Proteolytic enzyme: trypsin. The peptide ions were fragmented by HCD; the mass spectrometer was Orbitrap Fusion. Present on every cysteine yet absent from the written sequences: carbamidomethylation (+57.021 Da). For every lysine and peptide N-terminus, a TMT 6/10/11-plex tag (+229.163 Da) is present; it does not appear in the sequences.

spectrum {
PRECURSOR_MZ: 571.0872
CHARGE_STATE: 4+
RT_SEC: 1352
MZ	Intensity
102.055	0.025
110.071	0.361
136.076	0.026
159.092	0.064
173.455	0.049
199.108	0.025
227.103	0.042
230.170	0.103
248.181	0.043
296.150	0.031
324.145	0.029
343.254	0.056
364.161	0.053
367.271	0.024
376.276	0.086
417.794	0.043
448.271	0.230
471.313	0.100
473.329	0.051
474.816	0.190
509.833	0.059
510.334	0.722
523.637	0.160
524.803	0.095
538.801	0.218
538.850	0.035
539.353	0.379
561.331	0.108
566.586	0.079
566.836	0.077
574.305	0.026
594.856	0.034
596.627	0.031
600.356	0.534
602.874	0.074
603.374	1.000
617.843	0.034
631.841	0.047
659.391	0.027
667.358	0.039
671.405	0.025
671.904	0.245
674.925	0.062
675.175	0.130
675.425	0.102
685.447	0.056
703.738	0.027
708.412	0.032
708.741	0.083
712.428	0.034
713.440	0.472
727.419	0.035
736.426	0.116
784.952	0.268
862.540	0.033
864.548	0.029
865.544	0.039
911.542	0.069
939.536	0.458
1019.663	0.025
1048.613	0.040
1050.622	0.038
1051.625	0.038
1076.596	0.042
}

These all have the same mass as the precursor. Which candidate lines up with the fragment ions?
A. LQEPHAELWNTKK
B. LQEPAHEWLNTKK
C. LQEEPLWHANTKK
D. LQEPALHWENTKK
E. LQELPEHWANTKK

Selected: E, LQELPEHWANTKK. b and y ions matched in the spectrum: 9 for A, 9 for B, 15 for C, 9 for D and 22 for E.

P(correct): 99%
Labelled peaks:
376.276 → y1
367.271 → y2^2
417.794 → y3^2
474.816 → y4^2
1019.663 → y5
510.334 → y5^2
603.374 → y6^2
671.904 → y7^2
448.271 → y7^3
736.426 → y8^2
784.952 → y9^2
523.637 → y9^3
561.331 → y10^3
343.254 → b1
471.313 → b2
600.356 → b3
713.440 → b4
939.536 → b6
1076.596 → b7
538.801 → b7^2
631.841 → b8^2
667.358 → b9^2
594.856 → y6-NH3^2
727.419 → y8-H2O^2
685.447 → a4
911.542 → a6
566.586 → precursor-H2O^4
566.836 → precursor-NH3^4
199.108 → internal PE-CO
227.103 → internal PE
296.150 → internal HW-CO
324.145 → internal HW
364.161 → internal PEH
102.055 → E immonium
110.071 → H immonium
159.092 → W immonium
230.170 → whole tag